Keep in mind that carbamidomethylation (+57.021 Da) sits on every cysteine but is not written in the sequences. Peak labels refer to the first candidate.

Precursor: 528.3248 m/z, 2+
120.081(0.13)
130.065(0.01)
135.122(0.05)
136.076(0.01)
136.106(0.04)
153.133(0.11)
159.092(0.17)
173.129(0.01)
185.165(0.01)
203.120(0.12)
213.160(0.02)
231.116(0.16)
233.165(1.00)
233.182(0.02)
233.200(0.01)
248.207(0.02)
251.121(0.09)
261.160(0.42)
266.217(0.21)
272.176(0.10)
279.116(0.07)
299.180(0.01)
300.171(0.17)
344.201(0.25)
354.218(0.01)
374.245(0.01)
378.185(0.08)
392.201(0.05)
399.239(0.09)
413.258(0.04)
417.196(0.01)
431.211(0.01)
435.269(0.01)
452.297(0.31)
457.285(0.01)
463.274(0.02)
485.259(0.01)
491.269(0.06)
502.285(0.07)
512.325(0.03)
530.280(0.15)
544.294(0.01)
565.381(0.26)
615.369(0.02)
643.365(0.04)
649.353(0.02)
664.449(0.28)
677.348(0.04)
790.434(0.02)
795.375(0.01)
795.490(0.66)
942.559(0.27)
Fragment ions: 153.133 is y1; 266.217 is y2; 452.297 is y3; 565.381 is y4; 664.449 is y5; 795.490 is y6; 942.559 is y7; 261.160 is b2; 392.201 is b3; 491.269 is b4; 790.434 is b6; 135.122 is y1-H2O; 136.106 is y1-NH3; 248.207 is y2-H2O; 435.269 is y3-NH3; 463.274 is y7-NH3++; 233.165 is a2; 185.165 is internal VL-CO; 203.120 is internal MV-CO; 213.160 is internal VL; 231.116 is internal MV; 251.121 is internal FM-CO; 272.176 is internal LW-CO; 279.116 is internal FM; 300.171 is internal LW; 344.201 is internal MVL; 378.185 is internal FMV; 399.239 is internal VLW; 413.258 is internal LWL; 512.325 is internal VLWL; 530.280 is internal MVLW; 120.081 is Imm-F; 159.092 is Imm-W
Putative peptide: LFMVLWLK(+6.02)
Confidence: 99%
Modifications: a heavy SILAC label on K8
Formula: C48[13C]6H84N10O9S
Precursor mass error: +0.5 ppm
Explained intensity: 94%
Cleavages seen: 7 of 7
Taxon: Homo sapiens
Stretches of unproven order: none

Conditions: The sample derives from Homo sapiens. The sample: material: kidney cells; treatment: proteasome inhibitor MG132; dose: 1 mM; time: 16 hours; medium: SILAC DMEM with 10% dialyzed fetal bovine serum; extract: K-ε-GG ubiquitin remnant peptide enrichment; method: SILAC (heavy Arg10/Lys6 vs light), Orbitrap Elite; silac mix: ASB11 overexpression (heavy) vs empty vector (light). The proteins were cleaved with trypsin. Tandem mass spectra were obtained by HCD.